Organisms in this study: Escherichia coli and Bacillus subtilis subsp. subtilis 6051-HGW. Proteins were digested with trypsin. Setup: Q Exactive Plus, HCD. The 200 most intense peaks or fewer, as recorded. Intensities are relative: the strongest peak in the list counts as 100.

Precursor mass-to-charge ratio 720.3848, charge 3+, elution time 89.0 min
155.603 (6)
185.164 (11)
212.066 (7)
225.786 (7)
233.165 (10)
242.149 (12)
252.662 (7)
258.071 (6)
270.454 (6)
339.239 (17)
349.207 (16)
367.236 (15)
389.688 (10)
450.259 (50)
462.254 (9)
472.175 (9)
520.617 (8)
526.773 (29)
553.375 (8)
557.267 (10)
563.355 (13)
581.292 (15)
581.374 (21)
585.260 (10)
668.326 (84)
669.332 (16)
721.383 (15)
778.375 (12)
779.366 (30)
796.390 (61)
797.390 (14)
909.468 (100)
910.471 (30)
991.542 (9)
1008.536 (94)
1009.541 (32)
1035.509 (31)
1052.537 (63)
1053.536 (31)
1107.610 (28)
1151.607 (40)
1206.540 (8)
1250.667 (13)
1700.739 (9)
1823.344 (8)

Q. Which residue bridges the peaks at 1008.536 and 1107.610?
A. The spacing comes out at 99.074. That corresponds to valine (V), residue mass 99.068.

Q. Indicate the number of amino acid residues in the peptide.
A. Number of residues: 21.

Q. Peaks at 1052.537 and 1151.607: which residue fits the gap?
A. Here the gap is 99.070, a match for valine (V) with its residue mass of 99.068.

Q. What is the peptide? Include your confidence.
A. VGPLTIGGNNEVVIQSMTTTK
Estimated probability: 99%

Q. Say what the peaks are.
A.
242.149  IQ internal
339.239  a4
349.207  y3
367.236  b4
389.688  y7-H2O²⁺
450.259  y4
553.375  a6
563.355  b6-H2O
581.292  y5
581.374  b6
668.326  y6
669.332  y6+i
778.375  y7-H2O
779.366  y7-NH3
796.390  y7
797.390  y7+i
909.468  y8
910.471  y8+i
1008.536  y9
1009.541  y9+i
1035.509  b11-NH3
1052.537  b11
1053.536  b11+i
1107.610  y10
1151.607  b12
1250.667  b13

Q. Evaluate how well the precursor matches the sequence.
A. Theoretical m/z = 720.3841, thus error = +1.0 ppm.

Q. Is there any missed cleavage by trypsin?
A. There are none.